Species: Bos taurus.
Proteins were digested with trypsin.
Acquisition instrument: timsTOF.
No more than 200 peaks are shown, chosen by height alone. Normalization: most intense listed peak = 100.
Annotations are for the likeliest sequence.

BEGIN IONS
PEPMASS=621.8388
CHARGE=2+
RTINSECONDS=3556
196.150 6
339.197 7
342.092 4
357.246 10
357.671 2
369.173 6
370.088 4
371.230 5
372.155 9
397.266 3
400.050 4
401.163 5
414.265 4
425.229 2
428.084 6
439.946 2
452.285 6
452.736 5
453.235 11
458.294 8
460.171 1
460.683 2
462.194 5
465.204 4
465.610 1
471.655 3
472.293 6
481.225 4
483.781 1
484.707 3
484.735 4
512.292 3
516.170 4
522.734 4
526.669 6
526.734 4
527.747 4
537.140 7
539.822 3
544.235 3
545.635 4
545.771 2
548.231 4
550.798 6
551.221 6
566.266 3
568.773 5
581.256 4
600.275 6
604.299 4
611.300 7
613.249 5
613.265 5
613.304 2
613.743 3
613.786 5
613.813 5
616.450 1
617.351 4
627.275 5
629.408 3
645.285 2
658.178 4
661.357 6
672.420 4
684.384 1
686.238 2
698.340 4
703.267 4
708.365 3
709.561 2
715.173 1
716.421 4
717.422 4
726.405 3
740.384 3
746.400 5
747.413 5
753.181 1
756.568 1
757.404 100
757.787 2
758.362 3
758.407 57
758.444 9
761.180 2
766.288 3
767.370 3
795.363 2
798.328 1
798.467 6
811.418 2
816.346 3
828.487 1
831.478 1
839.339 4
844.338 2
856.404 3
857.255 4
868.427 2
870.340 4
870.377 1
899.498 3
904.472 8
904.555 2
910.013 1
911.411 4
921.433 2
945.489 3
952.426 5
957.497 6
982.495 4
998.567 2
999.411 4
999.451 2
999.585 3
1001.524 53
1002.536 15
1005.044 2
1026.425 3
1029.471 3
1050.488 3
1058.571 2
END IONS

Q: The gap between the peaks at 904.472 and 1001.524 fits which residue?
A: Between the peaks lies a gap of 97.052, matching proline (P), for which the residue mass is 97.053.

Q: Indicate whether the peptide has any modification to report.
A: No, there is none to report.

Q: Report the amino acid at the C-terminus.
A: Lysine (K)

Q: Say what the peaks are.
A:
m/z 357.25: y3 +PLK
m/z 458.29: y4 +T
m/z 757.40: y7 +PSD
m/z 904.47: y8 +F
m/z 452.74: y8(2+)
m/z 1001.52: y9 +P
m/z 339.20: b3 +QIP
m/z 740.38: y7-NH3
m/z 767.37: b7-H2O
m/z 401.16: internal-PSDT
m/z 544.24: internal-PFPSD
m/z 611.30: internal-PSDTPL
m/z 645.29: internal-PFPSDT
m/z 758.41: y7 isotope
m/z 1002.54: y9 isotope

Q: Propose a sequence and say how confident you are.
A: QIPFPSDTPLK
Conf.: secure

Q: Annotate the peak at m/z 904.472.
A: mz=904.472; ion=y8; description=the last 8 residues (FPSDTPLK), charge 1+

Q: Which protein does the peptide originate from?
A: Aminoacyl tRNA synthetase complex interacting multifunctional protein 1 (AIMP1, Q3ZBX5), residues 86 to 96.